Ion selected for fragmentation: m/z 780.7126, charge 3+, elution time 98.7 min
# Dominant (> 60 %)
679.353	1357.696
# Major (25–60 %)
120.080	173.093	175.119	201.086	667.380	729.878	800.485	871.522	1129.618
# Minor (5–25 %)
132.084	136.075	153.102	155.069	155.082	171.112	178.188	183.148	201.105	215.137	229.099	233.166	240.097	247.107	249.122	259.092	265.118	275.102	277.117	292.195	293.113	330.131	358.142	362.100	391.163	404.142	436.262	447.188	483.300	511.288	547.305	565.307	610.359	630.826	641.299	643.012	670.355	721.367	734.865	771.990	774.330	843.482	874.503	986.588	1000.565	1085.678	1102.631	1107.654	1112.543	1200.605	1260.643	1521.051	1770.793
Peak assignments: 175.119 is y1 +R, 547.305 is y5, 800.485 is y7 +PK[Dimethyl], 871.522 is y8 +A, 436.262 is y8++, 1000.565 is y9 +E, 1129.618 is y10 +E, 565.307 is y10++, 1260.643 is y11 +M, 630.826 is y11++, 1357.696 is y12 +P, 679.353 is y12++, 729.878 is y13++ +T, 201.086 is b2 +AE, 330.131 is b3 +E, 670.355 is y12-H2O++, 721.367 is y13-NH3++, 173.093 is a2, 201.105 is PM-CO internal, 215.137 is LT internal, 229.099 is PM internal, 249.122 is EF-CO internal, 259.092 is EE internal, 265.118 is EY-CO internal, 275.102 is EY-H2O internal, 277.117 is EF internal, 293.113 is EY internal, 358.142 is PME internal, 120.080 is F immonium, 136.075 is Y immonium
Interpretation: AEEYEFLTPMEEAPK[Dimethyl]GMLAR
Confidence: 85%
Other contenders: anything else (confidence 15%)
Modified residues: dimethylation on K15
Molecular formula: C104H162N24O33S2
Precursor error: -0.8 ppm
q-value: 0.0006
Protein: Rho GDP-dissociation inhibitor 1 (Arhgdia, Q99PT1)
Protein's organism: Mus musculus
Order not fixed by the main ion series: A1-E2, Y4-L7, P14-K15, G16-A19

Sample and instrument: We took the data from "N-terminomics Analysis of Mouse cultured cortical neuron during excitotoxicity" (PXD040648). Organism(s): Mus musculus. Experimental condition: strain: C57BL/6; material: primary cortical neurons (embryonic, 7 days in vitro); medium: neurobasal medium with B27; extract: N-terminal peptide enrichment (TAILS); fraction: fraction 1. The protease here was trypsin. Instrument: LTQ Orbitrap, HCD.